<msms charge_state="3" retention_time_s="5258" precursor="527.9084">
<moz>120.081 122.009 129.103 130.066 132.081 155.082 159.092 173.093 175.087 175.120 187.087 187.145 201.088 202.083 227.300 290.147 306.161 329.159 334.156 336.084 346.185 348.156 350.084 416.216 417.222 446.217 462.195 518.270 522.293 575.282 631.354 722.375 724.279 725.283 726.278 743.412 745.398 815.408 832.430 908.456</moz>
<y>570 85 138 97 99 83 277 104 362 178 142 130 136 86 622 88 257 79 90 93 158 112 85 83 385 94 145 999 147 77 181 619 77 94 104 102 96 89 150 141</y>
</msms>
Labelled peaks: imm(W) (159.092) | a2 (173.093) | y1 (175.120) | b2 (201.088) | y3-NH3 (329.159) | y3 (346.185) | b3 (350.084) | int TISN (416.216) | y4 (417.222) | y5 (518.270) | y6 (631.354) | y7 (745.398) | y8-NH3 (815.408) | y8 (832.430)
Putative peptide: EAC[+45.9877]WTISNITAGNR, 99%
Mods: methylthio (MMTS) blocking on C3; Calculated mass: 1580.7075 Da; Mass error: -2.6 ppm; Matched intensity: 39%; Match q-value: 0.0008; Precursor neutral mass: 1580.703 Da; Residues the ladder does not order: E1-A2, W4-I6, G12-N13

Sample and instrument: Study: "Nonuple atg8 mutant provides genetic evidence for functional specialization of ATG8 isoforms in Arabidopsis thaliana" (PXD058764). The sample originates from Arabidopsis thaliana. Recorded for this sample: strain: Col-0; material: seedlings, 7-day-old; extract: streptavidin pull-down of biotinylated proteins, on-bead trypsin digest. Peptides were generated by digestion with trypsin. Spectra from Orbitrap Exploris 480, fragmentation method HCD.